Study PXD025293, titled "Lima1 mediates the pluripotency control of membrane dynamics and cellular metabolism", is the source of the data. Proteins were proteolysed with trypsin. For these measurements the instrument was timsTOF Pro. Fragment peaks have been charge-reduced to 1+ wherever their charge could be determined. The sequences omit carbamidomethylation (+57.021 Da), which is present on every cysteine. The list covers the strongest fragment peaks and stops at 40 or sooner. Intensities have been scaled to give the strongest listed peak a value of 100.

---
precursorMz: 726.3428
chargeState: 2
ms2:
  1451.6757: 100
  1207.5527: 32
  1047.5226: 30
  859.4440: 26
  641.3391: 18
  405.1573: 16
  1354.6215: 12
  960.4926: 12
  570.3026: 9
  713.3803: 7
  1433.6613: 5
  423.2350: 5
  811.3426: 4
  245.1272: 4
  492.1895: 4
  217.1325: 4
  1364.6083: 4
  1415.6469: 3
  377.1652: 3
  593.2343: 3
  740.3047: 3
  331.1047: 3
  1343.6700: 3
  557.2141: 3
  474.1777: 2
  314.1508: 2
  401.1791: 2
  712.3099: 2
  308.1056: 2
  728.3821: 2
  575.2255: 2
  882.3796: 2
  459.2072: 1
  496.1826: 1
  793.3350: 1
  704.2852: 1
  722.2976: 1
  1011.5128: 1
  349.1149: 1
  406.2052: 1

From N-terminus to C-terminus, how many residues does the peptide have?
12 residues.

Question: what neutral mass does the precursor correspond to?
1450.671 Da; that is (m/z − 1.00728) times 2.

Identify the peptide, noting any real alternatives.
{"PFCSTFAAFFTR": 0.99}

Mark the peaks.
217.1325 -> a2; 245.1272 -> b2; 308.1056 -> internal-FC; 331.1047 -> internal-CST-H2O; 349.1149 -> internal-CST; 377.1652 -> a3; 405.1573 -> b3; 406.2052 -> y3-NH3; 423.2350 -> y3; 474.1777 -> b4-H2O; 492.1895 -> b4; 496.1826 -> internal-FCST; 570.3026 -> y4; 575.2255 -> b5-H2O; 593.2343 -> b5; 641.3391 -> y5; 712.3099 -> a6; 722.2976 -> b6-H2O; 740.3047 -> b6; 793.3350 -> b7-H2O; 811.3426 -> b7; 859.4440 -> y7; 882.3796 -> b8; 960.4926 -> y8; 1047.5226 -> y9; 1207.5527 -> y10; 1354.6215 -> y11; 1451.6757 -> precursor

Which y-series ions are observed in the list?
y3, y4, y5, y7, y8, y9, y10 and y11.

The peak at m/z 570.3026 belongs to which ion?
The peak at m/z 570.3026 belongs to y4, i.e. the last 4 residues (FFTR), charge 1+.

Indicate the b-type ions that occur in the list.
b2, b3, b4, b5, b6, b7 and b8.

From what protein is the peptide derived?
Transketolase (Tkt, P40142), residues 384 to 395.